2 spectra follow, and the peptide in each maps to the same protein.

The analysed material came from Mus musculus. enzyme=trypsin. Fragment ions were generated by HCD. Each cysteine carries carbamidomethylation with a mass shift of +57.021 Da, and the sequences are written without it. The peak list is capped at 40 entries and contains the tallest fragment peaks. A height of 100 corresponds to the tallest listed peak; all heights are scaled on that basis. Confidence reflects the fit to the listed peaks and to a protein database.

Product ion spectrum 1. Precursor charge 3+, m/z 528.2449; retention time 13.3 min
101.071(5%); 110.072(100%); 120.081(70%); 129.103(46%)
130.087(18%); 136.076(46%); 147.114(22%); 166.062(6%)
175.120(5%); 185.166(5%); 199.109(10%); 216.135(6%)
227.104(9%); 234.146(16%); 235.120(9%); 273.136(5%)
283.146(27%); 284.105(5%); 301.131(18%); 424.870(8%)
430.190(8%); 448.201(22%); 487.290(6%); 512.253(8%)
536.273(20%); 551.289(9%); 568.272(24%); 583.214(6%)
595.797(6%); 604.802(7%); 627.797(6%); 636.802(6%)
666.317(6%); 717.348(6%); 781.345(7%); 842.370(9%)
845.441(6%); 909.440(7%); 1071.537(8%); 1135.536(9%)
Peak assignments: 147.114 (y1); 234.146 (y2); 551.289 (y5); 666.317 (y6); 781.345 (y7); 909.440 (y8); 1135.536 (y10); 568.272 (y10^2); 636.802 (y11^2); 424.870 (y11^3); 448.201 (b3); 129.103 (y1-H2O); 130.087 (y1-NH3); 216.135 (y2-H2O); 487.290 (y5-CH4SO); 717.348 (y7-CH4SO); 845.441 (y8-CH4SO); 1071.537 (y10-CH4SO); 536.273 (y10-CH4SO^2); 604.802 (y11-CH4SO^2); 627.797 (y11-H2O^2); 430.190 (b3-H2O); 283.146 (a2); 199.109 (internal PE-CO); 227.104 (internal PE); 235.120 (internal HP); 273.136 (internal YH-CO); 301.131 (internal YH); 110.072 (immonium H); 120.081 (immonium F); 136.076 (immonium Y)
Top hit: FYHPEKDDGM[Oxidation]LSK
Estimated probability: 0.99

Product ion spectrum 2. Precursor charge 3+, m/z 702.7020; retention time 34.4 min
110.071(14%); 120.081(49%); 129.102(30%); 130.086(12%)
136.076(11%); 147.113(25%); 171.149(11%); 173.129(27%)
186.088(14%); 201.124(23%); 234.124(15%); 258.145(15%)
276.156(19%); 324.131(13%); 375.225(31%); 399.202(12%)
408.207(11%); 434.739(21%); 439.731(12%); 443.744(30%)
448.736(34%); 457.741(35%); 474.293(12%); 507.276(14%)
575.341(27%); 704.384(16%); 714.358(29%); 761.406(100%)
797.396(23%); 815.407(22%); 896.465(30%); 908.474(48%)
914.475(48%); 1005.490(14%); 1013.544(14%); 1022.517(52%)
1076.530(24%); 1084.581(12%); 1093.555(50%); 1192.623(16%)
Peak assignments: 147.113 (y1); 276.156 (y2); 375.225 (y3); 474.293 (y4); 575.341 (y5); 704.384 (y6); 761.406 (y7); 908.474 (y8); 1022.517 (y9); 1093.555 (y10); 1192.623 (y11); 324.131 (b3); 714.358 (b6); 815.407 (b7); 408.207 (b7^2); 914.475 (b8); 457.741 (b8^2); 1013.544 (b9); 507.276 (b9^2); 1084.581 (b10); 129.102 (y1-H2O); 130.086 (y1-NH3); 258.145 (y2-H2O); 1005.490 (y9-NH3); 1076.530 (y10-NH3); 797.396 (b7-H2O); 399.202 (b7-H2O^2); 896.465 (b8-H2O); 448.736 (b8-H2O^2); 173.129 (internal VT-CO); 186.088 (internal AN); 201.124 (internal VT); 110.071 (immonium H); 120.081 (immonium F); 136.076 (immonium Y)
Top hit: EGHKYVTVVANFGETVVEK
Estimated probability: 0.99

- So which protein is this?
  Complement C3 (C3, P01027).